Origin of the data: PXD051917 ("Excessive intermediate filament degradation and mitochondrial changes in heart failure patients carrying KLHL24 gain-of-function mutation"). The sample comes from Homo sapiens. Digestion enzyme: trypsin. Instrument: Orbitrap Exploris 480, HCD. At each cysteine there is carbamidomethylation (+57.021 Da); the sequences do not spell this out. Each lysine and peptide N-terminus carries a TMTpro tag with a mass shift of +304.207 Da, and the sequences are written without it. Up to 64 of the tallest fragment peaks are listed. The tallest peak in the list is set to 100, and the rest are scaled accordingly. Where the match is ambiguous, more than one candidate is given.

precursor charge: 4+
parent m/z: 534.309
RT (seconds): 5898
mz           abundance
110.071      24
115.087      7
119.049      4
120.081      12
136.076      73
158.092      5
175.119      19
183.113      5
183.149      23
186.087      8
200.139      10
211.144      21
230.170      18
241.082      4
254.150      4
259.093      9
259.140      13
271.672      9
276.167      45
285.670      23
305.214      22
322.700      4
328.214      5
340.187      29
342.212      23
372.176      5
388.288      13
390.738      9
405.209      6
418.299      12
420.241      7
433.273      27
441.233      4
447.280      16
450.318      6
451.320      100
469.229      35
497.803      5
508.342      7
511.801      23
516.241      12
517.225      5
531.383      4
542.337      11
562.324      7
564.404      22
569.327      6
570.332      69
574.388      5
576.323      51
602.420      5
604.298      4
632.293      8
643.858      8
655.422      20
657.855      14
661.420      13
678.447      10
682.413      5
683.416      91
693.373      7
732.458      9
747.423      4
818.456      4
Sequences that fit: {"QHIPLEEYAANLK": "almost certain, 99%"}
Formula: C85[13C]14H158N20[15N]4O27; Share of listed intensity explained: 74%; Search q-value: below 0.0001; Protein's organism: Homo sapiens; Order not shown by the fragments: none
Fragment matches: 110.07 -> imm(H); 136.08 -> imm(Y); 158.09 -> int(AN-28); 183.15 -> int(IP-28); 186.09 -> int(AN); 211.14 -> int(IP); 241.08 -> int(EE-18); 259.09 -> int(EE); 285.67 -> b2^2; 305.21 -> tag ion; 340.19 -> int(PLE); 342.21 -> b3^2; 372.18 -> int(LEE); 390.74 -> b4^2; 433.27 -> b1; 447.28 -> b5^2; 451.32 -> y1; 469.23 -> int(PLEE); 511.80 -> b6^2; 542.34 -> a2; 564.40 -> y2; 570.33 -> b2; 576.32 -> b7^2; 632.29 -> int(PLEEY); 655.42 -> a3; 657.86 -> b8^2; 661.42 -> y3-17; 678.45 -> y3; 683.42 -> b3; 693.37 -> b9^2; 732.46 -> y4-17